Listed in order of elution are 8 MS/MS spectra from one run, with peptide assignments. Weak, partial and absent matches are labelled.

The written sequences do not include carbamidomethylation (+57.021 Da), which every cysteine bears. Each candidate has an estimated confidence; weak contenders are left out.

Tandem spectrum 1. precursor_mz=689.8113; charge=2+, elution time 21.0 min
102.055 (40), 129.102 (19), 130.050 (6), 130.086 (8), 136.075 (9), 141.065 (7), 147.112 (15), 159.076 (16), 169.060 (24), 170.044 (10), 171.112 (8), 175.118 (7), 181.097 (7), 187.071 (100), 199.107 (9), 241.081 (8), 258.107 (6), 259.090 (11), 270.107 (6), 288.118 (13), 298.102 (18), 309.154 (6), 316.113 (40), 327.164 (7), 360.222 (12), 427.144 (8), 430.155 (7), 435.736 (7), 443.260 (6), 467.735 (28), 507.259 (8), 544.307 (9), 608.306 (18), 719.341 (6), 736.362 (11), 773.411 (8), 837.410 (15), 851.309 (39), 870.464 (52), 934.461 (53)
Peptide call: [Acetyl]-SGEEPTQTM[Oxidation]GGVK - 99%
Formula: C55H91N15O24S
Theoretical neutral mass: 1377.6082 Da
Intensity explained: 87%
Cleavages seen: 10 of 12
Precursor neutral mass: 1377.608 Da
Fragment matches:
102.055 → a1
129.102 → y1-H2O
130.050 → b1
130.086 → y1-NH3
147.112 → y1
159.076 → a2
169.060 → b2-H2O
171.112 → internal PT-CO
181.097 → internal PT-H2O
187.071 → b2
199.107 → internal PT
241.081 → internal EE-H2O
259.090 → internal EE
288.118 → a3
298.102 → b3-H2O
309.154 → internal PTQ-H2O
316.113 → b3
327.164 → internal PTQ
360.222 → y4
427.144 → b4-H2O
435.736 → y9-CH4SO^2
443.260 → y5-CH4SO
467.735 → y9^2
507.259 → y5
544.307 → y6-CH4SO
608.306 → y6
719.341 → y7-NH3
736.362 → y7
773.411 → y8-CH4SO
837.410 → y8
870.464 → y9-CH4SO
934.461 → y9

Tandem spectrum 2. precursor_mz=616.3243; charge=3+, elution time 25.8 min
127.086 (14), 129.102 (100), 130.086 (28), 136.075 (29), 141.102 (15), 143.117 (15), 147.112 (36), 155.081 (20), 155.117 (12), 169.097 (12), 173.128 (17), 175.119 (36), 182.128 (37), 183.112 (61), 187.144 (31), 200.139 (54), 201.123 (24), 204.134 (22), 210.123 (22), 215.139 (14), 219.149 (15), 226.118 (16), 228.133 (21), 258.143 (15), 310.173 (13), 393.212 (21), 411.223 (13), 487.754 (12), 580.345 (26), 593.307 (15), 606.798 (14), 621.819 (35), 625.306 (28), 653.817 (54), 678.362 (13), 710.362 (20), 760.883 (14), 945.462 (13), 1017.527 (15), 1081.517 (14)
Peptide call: QVVTLGPASSNKEM[Oxidation]IEK - 90%
Formula: C78H135N21O28S
Theoretical neutral mass: 1845.9506 Da
Intensity explained: 55%
Cleavages seen: 7 of 16
Precursor neutral mass: 1845.951 Da
Fragment matches:
129.102 → y1-H2O
130.086 → y1-NH3
147.112 → y1
200.139 → a2
210.123 → b2-H2O
226.118 → internal GPA
228.133 → b2
258.143 → y2-H2O
310.173 → b3-NH3
411.223 → b4-NH3
580.345 → b6-H2O
593.307 → y11-CH4SO^2
621.819 → y12-CH4SO^2
625.306 → y11^2
653.817 → y12^2
678.362 → y13-CH4SO^2
710.362 → y13^2
760.883 → y14^2
1081.517 → y9

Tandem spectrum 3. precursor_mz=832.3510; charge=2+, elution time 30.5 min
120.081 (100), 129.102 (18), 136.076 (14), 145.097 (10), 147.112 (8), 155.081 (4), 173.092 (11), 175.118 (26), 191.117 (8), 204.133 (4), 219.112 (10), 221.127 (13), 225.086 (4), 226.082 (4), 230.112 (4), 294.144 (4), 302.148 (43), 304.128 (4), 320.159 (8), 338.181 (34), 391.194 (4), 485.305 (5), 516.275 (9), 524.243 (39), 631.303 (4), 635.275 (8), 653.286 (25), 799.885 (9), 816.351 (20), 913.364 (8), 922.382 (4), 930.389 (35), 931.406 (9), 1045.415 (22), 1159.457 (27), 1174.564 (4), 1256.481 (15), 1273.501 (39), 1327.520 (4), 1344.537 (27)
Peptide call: ATFANNDNYEGEYR - 99%
Formula: C71H98N20O27
Theoretical neutral mass: 1662.6910 Da
Intensity explained: 84%
Cleavages seen: 11 of 13
Precursor neutral mass: 1662.687 Da
Fragment matches:
120.081 → imm. F
136.076 → imm. Y
145.097 → a2
155.081 → b2-H2O
173.092 → b2
175.118 → y1
191.117 → internal FA-CO
219.112 → internal FA
302.148 → b3-H2O
320.159 → b3
338.181 → y2
391.194 → b4
524.243 → y4
635.275 → y5-H2O
653.286 → y5
816.351 → y6
913.364 → y7-NH3
930.389 → y7
1045.415 → y8
1159.457 → y9
1256.481 → y10-NH3
1273.501 → y10
1327.520 → y11-NH3
1344.537 → y11

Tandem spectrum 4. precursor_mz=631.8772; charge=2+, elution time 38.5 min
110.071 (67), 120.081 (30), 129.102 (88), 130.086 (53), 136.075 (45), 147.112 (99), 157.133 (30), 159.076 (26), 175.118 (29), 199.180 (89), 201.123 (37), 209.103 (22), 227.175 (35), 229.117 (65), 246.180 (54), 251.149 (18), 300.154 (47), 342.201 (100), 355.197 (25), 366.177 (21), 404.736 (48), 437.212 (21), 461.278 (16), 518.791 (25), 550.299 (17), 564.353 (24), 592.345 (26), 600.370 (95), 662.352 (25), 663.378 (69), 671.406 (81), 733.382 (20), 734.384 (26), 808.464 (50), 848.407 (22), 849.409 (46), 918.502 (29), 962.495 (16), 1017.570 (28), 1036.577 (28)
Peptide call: LIDLHAPSAVVK - 99%
Formula: C58H99N15O16
Theoretical neutral mass: 1261.7394 Da
Intensity explained: 78%
Cleavages seen: 8 of 11
Precursor neutral mass: 1261.740 Da
Fragment matches:
110.071 → imm. H
129.102 → y1-H2O
130.086 → y1-NH3
147.112 → y1
159.076 → internal SA
199.180 → a2
201.123 → internal ID-CO
209.103 → internal HA
227.175 → b2
229.117 → internal ID
246.180 → y2
251.149 → internal LH
342.201 → b3
355.197 → internal PSAV
366.177 → internal DLH
404.736 → y8^2
437.212 → internal DLHA
461.278 → y9^2
518.791 → y10^2
592.345 → b5
600.370 → y6
663.378 → b6
671.406 → y7
808.464 → y8
918.502 → b9
1017.570 → b10
1036.577 → y10

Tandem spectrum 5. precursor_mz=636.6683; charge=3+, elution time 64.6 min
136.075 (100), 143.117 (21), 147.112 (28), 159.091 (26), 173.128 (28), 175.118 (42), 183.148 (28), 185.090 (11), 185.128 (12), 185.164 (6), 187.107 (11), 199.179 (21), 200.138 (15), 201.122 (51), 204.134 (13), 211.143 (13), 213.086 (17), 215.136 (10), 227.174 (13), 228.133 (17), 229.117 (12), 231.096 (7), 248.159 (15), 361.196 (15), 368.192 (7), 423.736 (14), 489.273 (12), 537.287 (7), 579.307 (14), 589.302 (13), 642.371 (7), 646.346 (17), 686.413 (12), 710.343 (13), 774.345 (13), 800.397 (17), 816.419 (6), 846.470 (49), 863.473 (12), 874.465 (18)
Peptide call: DIQKWEYVPLGPFTSK - 90%
Formula: C91H134N20O25
Theoretical neutral mass: 1906.9829 Da
Intensity explained: 46%
Cleavages seen: 5 of 15
Precursor neutral mass: 1906.983 Da
Fragment matches:
136.075 → imm. Y
147.112 → y1
159.091 → imm. W
183.148 → internal PL-CO
201.122 → a2
211.143 → internal PL
229.117 → b2
423.736 → y8^2
579.307 → y5
800.397 → b6
846.470 → y8

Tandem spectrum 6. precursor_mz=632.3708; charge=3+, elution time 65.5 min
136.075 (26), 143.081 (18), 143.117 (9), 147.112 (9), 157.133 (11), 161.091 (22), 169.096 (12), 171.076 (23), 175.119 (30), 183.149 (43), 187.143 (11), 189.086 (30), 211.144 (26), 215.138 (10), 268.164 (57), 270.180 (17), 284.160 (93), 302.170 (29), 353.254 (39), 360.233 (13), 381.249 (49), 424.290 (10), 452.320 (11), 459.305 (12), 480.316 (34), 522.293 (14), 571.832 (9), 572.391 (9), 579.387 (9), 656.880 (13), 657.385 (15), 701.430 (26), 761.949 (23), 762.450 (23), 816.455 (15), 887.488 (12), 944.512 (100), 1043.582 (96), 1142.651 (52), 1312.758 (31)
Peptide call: STLAPLGLVVGADELVGKR - 99%
Formula: C84H147N23O26
Theoretical neutral mass: 1894.0888 Da
Intensity explained: 88%
Cleavages seen: 14 of 18
Precursor neutral mass: 1894.091 Da
Fragment matches:
161.091 → a2
169.096 → internal AP
171.076 → b2-H2O
175.119 → y1
183.149 → internal PL-CO
187.143 → internal TL-CO
189.086 → b2
211.144 → internal PL
215.138 → internal TL
268.164 → internal PLG
270.180 → internal GLV
284.160 → b3-H2O
302.170 → b3
360.233 → y3
381.249 → internal PLGL
459.305 → y4
480.316 → internal PLGLV
522.293 → y10^2
571.832 → y11^2
572.391 → y5
579.387 → internal PLGLVV
656.880 → y13^2
657.385 → y13^2 isotope
701.430 → y6
761.949 → y15^2
762.450 → y15^2 isotope
816.455 → y7
887.488 → y8
944.512 → y9
1043.582 → y10
1142.651 → y11
1312.758 → y13

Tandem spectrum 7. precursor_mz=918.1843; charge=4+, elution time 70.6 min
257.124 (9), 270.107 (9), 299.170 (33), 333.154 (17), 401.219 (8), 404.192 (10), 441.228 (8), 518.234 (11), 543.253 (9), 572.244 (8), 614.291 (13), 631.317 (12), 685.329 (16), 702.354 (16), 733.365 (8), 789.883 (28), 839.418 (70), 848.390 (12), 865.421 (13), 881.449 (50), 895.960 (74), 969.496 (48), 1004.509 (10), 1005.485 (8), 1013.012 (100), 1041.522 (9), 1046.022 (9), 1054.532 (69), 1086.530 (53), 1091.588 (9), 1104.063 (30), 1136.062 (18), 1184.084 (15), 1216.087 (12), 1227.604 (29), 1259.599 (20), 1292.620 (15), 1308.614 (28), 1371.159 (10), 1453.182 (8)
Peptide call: INAFNAAYGTESCVM[Oxidation]SFIVNRPSNEPGFYLER - 90%
Formula: C162H241N43O51S2
Theoretical neutral mass: 3668.7028 Da
Intensity explained: 86%
Cleavages seen: 15 of 31
Precursor neutral mass: 3668.708 Da
Fragment matches:
257.124 → internal NAA
299.170 → b3
333.154 → internal NAF
404.192 → internal AFNA
441.228 → y7^2
543.253 → b5-NH3
614.291 → b6-NH3
631.317 → b6
685.329 → b7-NH3
702.354 → b7
789.883 → y13^2
839.418 → y14^2
848.390 → b8-NH3
865.421 → b8
881.449 → y7
895.960 → y15^2
969.496 → y16^2
1004.509 → y17-NH3^2
1005.485 → b10-H2O
1013.012 → y17^2
1054.532 → y18-CH4SO^2
1086.530 → y18^2
1104.063 → y19-CH4SO^2
1136.062 → y19^2
1184.084 → y20-CH4SO^2
1216.087 → y20^2
1259.599 → y21^2
1308.614 → y11

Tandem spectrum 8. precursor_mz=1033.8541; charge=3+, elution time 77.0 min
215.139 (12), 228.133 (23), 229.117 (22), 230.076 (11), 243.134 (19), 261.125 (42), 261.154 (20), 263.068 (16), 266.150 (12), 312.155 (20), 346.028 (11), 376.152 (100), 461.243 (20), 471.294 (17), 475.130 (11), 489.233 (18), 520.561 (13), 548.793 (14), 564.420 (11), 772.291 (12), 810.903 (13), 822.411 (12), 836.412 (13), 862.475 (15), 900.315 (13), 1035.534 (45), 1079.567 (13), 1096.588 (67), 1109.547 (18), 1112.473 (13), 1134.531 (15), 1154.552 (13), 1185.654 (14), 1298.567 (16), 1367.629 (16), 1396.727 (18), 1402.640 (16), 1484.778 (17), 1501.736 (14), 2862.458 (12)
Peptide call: LM[Oxidation]DILSNEDNTEIISWLPHGNGFIINK - 60%
Precursor neutral mass: 3098.540 Da
Fragment matches:
261.125 → b2
261.154 → y2
312.155 → b3-CH4SO
376.152 → b3
461.243 → a4
489.233 → b4
548.793 → y10^2
862.475 → y8
1079.567 → y10-NH3
1096.588 → y10

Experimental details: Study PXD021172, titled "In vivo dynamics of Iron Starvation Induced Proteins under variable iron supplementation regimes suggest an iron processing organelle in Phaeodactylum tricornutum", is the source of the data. Taxonomy: Phaeodactylum tricornutum. The sample: material: cells. Enzyme: trypsin. Measured on Q Exactive Plus.